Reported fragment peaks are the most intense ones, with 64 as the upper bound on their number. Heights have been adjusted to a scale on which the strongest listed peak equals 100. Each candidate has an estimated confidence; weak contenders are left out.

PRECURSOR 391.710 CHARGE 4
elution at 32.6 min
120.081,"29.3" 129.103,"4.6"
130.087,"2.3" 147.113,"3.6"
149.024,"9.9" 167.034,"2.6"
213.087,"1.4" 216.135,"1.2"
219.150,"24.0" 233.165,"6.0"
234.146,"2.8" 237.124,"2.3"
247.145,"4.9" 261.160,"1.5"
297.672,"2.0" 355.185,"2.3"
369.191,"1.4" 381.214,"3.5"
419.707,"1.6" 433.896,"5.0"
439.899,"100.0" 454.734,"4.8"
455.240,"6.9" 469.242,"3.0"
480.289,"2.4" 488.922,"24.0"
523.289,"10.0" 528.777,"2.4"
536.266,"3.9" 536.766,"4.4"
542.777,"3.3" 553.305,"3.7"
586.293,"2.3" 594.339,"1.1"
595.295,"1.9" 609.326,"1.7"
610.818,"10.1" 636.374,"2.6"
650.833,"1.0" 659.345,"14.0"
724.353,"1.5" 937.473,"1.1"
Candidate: VFPDRPKDEVFSK (prob. 99%)
Modifications: none; Calculated monoisotopic mass: 1562.8093 Da; Intensity explained: 75%; Species: Homo sapiens
Annotation:
ion	m/z
y(11)+++	439.899
F immonium	120.081
y(12)+++	488.922
a(2)	219.150
y(11)++	659.345
y(10)++	610.818
b(2)	247.145
y(1)-H2O	129.103
y(9)++	553.305
y(1)	147.113
y(3)	381.214
b(9)++	542.777
y(2)	234.146
y(1)-NH3	130.087
y(5)	609.326
y(6)	724.353
internal PD	213.087
internal PDR	369.191
y(2)-H2O	216.135
internal PDRPK	594.339
y(11)-NH3++	650.833

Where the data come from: Origin (species): Homo sapiens. Fragmentation by HCD.